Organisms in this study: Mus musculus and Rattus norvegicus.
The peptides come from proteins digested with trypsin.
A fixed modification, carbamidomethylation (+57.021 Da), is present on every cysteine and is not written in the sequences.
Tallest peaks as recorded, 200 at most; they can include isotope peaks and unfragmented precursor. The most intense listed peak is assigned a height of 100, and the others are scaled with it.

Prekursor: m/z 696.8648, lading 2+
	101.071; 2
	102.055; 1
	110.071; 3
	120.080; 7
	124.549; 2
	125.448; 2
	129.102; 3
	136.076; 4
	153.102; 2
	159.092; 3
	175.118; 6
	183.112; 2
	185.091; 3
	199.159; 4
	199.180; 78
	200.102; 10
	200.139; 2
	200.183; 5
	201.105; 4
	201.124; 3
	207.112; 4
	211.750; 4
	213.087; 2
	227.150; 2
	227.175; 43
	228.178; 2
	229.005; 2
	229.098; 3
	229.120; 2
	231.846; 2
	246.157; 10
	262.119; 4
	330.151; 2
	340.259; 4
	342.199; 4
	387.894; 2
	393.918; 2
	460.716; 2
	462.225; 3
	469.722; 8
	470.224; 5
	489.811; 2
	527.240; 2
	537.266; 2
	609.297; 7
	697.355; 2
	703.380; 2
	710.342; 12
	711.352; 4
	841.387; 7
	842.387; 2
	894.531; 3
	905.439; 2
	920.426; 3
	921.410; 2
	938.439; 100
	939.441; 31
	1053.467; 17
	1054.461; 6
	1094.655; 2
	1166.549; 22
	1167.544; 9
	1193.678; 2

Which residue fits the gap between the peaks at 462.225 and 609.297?
Gap: 147.072 | Match: phenylalanine (F) | Residue mass: 147.068

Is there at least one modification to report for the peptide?
No, there is none to report.

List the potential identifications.
1. IILDPMTFSEAR (0.99)

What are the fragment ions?
175.118	y1
246.157	y2
462.225	y4
609.297	y5
710.342	y6
841.387	y7
938.439	y8
469.722	y8(2+)
1053.467	y9
527.240	y9(2+)
1166.549	y10
227.175	b2
340.259	b3
920.426	y8-H2O
921.410	y8-NH3
460.716	y8-H2O(2+)
199.180	a2
185.091	internal DP-CO
201.105	internal PM-CO
201.124	internal LD-CO
213.087	internal DP
229.098	internal PM
229.120	internal LD
342.199	internal ILD
102.055	immonium E
120.080	immonium F
200.183	a2 M+1
228.178	b2 M+1
470.224	y8(2+) M+1
842.387	y7 M+1
939.441	y8 M+1
1167.544	y10 M+1

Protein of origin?
Catenin alpha-2 (Ctnna2, Q61301, Mus musculus), residues 287 to 298 (not unique: other genes encoding it, 2).